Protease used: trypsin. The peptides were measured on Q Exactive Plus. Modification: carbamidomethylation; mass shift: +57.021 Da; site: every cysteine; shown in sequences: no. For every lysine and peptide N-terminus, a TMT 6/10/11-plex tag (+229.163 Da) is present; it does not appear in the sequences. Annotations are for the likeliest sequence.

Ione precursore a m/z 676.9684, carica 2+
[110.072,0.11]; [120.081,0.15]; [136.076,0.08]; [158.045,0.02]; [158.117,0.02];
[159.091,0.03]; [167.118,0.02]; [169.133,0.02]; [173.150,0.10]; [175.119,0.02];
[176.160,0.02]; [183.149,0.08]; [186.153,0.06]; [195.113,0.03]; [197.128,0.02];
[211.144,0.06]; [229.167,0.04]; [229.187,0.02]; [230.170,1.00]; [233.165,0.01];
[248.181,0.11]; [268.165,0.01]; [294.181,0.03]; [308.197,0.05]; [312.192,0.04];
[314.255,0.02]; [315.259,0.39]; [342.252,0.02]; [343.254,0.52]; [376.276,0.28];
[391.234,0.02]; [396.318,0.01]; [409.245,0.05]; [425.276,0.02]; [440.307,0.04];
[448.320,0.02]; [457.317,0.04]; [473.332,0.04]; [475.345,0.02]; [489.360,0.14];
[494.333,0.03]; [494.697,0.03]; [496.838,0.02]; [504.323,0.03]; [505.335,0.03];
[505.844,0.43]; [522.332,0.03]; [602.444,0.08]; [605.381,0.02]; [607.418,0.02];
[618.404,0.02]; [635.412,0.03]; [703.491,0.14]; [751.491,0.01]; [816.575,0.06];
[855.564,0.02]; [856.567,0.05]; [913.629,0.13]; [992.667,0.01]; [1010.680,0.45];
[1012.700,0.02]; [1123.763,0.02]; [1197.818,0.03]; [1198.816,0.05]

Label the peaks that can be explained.
y1 +K 376.276 | y2 +L 489.360 | y3 +L 602.444 | y4 +T 703.491 | y5 +L 816.575 | y6 +P 913.629 | y6++ 457.317 | y7 +P 1010.680 | y7++ 505.844 | b1 +L 343.254 | b2 +P 440.307 | b5 +PLT 751.491 | y7-H2O 992.667 | y7-H2O++ 496.838 | a1 315.259 | internal PP-CO 167.118 | internal PL-CO 183.149 | internal PP 195.113 | internal PL 211.144 | internal PLT-H2O 294.181 | internal PPL 308.197 | internal PLT 312.192 | internal PPLT 409.245 | internal PLTL 425.276 | internal PPLTL 522.332 | internal PPLTLL 635.412 | whole tag 230.170

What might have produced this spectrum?
- LPPLTLLK	0.99

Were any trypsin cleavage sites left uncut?
None were missed.